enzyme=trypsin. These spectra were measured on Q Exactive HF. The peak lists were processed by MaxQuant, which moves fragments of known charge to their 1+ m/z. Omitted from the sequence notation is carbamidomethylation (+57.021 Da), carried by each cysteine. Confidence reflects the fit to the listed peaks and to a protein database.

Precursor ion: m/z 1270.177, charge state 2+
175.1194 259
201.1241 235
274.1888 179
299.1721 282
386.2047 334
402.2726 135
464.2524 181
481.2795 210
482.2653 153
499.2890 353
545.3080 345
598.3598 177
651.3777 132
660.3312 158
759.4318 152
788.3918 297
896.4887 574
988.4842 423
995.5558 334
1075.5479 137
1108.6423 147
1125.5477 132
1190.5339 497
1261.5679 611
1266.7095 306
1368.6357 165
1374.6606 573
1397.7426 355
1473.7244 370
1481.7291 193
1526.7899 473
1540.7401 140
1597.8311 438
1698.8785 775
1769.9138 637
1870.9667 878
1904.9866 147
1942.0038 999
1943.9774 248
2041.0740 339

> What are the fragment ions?
- 402.2726: y4
- 759.4318: y7 +DEI
- 896.4887: y8 +H
- 995.5558: y9 +V
- 1108.6423: y10 +L
- 1266.7095: y12 +SA
- 1397.7426: y13 +M
- 1526.7899: y14 +E
- 1597.8311: y15 +A
- 1698.8785: y16 +T
- 1769.9138: y17 +A
- 1870.9667: y18 +T
- 1942.0038: y19 +A
- 2041.0740: y20 +V
- 201.1241: b2 +SL
- 386.2047: b4 +GQ
- 499.2890: b5 +L
- 598.3598: b6 +V
- 481.2795: b5-H2O
- 482.2653: b5-NH3
- 299.1721: int LGQ

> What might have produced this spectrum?
SLGQLVATATAEMSALVHDEIALAK
Conf.: very strong, 99%
Also possible: n/a

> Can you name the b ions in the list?
b2, b4, b5 and b6.